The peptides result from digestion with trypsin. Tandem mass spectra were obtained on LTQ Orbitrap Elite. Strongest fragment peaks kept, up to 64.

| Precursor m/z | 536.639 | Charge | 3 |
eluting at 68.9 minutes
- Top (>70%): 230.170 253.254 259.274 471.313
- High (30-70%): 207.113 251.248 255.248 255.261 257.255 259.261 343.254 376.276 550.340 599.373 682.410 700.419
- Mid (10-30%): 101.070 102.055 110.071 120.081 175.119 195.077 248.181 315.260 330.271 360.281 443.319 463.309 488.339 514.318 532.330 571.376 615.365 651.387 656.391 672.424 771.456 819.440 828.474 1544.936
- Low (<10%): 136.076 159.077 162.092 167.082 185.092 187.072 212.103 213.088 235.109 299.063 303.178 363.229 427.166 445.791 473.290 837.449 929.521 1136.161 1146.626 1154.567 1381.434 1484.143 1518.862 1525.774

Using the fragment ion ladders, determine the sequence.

Precursor record: m/z 536.639 | charge 3+ | neutral mass 1606.895 Da.

y series | from C-terminus | start H2O + H+ (19.018):
y1 376.276: +357.258 = K(+229.16)
y2 463.309: +87.033 = S
y3 550.340: +87.031 = S
y4 651.387: +101.047 = T
y(n) 837.449: +186.062 = a gap consistent with W, or A + D, or E + G
Intact peptide (MH+) less the final y ion: 770.45 = an unassigned stretch

Here is the b series, read from the N-terminus and starting from a proton (1.007):
b1 343.254: +342.247 = L/I with the terminal +229.16
b2 471.313: +128.059 = Q
b3 599.373: +128.060 = Q
b4 700.419: +101.046 = T
b5 771.456: +71.037 = A
b6 828.474: +57.018 = G

b 828.474 plus y 651.387 differs from the neutral mass plus two protons by 129.05 = E

(+229.16)-LQQTAGETSSK(+229.16) matches; calculated mass 1606.893 Da. Note that the steps do not separate L from I.

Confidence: 99%
Assigned peaks: {"y1": 376.276, "y2": 463.309, "y3": 550.340, "y4": 651.387, "y6": 837.449, "b1": 343.254, "b2": 471.313, "b3": 599.373, "b4": 700.419, "b5": 771.456, "b6": 828.474, "y3-H2O": 532.330, "y6-H2O": 819.440, "b4-H2O": 682.410, "a1": 315.260, "a2": 443.319, "a3": 571.376, "a4": 672.424, "imm(Q)": 101.070, "imm(E)": 102.055, "whole tag": 230.170}